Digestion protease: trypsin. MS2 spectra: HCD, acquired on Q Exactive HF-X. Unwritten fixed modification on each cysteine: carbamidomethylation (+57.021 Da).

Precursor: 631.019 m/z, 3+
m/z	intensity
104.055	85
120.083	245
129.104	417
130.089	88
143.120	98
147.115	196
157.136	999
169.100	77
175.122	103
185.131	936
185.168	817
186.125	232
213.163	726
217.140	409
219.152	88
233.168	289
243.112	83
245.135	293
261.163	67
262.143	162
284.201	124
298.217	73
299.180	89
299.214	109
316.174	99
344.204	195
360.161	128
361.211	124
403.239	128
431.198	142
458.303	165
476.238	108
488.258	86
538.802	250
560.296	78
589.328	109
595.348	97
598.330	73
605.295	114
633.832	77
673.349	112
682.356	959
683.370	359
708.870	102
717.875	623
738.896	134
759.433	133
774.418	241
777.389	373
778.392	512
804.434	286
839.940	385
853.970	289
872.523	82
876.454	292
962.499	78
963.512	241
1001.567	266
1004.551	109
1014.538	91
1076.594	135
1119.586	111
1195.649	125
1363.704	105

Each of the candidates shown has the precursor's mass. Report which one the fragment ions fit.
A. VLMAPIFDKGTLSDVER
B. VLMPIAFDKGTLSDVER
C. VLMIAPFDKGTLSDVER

The answer is C, VLMIAPFDKGTLSDVER.

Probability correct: 0.90
Assigned peaks: y1 +R = 175.122 | y3 +VE = 403.239 | y5 +SD = 605.295 | y8 +GTL = 876.454 | y9 +K = 1004.551 | y10 +D = 1119.586 | y10++ = 560.296 | y11++ +F = 633.832 | y12 +P = 1363.704 | y12++ = 682.356 | y13++ +A = 717.875 | y14++ +I = 774.418 | y15++ +M = 839.940 | b2 +VL = 213.163 | b3 +M = 344.204 | y12-H2O++ = 673.349 | y13-H2O++ = 708.870 | a2 = 185.168 | int MIA = 316.174 | int PFD = 360.161 | int APFD = 431.198 | int PFDK = 488.258 | imm M = 104.055 | imm F = 120.083